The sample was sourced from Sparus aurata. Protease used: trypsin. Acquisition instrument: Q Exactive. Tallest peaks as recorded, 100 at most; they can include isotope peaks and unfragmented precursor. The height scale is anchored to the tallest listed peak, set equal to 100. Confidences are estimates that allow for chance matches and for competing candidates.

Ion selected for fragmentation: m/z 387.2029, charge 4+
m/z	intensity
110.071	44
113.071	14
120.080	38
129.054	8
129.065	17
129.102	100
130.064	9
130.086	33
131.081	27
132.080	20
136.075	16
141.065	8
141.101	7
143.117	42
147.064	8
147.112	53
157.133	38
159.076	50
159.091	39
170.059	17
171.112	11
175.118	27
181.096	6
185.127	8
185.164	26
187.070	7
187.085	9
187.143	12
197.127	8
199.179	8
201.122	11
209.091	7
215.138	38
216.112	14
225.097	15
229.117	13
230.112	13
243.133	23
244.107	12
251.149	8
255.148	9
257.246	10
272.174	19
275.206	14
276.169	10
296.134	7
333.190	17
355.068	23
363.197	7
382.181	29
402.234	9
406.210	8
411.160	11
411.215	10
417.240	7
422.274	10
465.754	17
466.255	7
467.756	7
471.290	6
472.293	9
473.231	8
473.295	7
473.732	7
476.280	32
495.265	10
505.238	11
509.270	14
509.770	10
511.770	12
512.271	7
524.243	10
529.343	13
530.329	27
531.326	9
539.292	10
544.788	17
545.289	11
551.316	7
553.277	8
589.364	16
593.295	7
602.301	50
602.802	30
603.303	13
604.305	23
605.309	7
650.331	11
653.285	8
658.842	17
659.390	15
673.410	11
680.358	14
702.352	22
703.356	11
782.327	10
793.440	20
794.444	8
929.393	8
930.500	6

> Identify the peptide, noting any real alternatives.
TGALDASHLEEFKK
Confidence: 99%

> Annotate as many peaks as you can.
ion	m/z
y1-H2O	129.102
y1	147.112
b2	159.076
y10(2+)	602.301
imm(H)	110.071
imm(F)	120.080
y1-NH3	130.086
y10(2+) isotope	602.802
a2	131.081
y6	793.440
y9(2+)	544.788
y11(2+)	658.842
y7(2+)	465.754
y8(2+)	509.270
y5	680.358
y2	275.206
y10(2+) 2nd isotope	603.303
b3	230.112
y11-NH3(2+)	650.331
y9(2+) isotope	545.289
internal-DASH	411.160
y8(2+) isotope	509.770
y3	422.274
y6 isotope	794.444
b2-H2O	141.065
y7(2+) isotope	466.255
y10-H2O(2+)	593.295
y4	551.316
internal-ASH	296.134
y7	930.500

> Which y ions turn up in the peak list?
y1, y2, y3, y4, y5, y6, y7, y8, y9, y10 and y11.

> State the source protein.
Uncharacterized LOC115581582 (LOC115581582, A0A671THP2), residues 154 to 167.

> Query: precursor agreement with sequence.
The calculated m/z comes out at 387.2031, for an error of -0.6 ppm.

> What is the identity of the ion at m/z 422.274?
The identity of the m/z 422.274 peak is y3: the last 3 residues (FKK), charge 1+.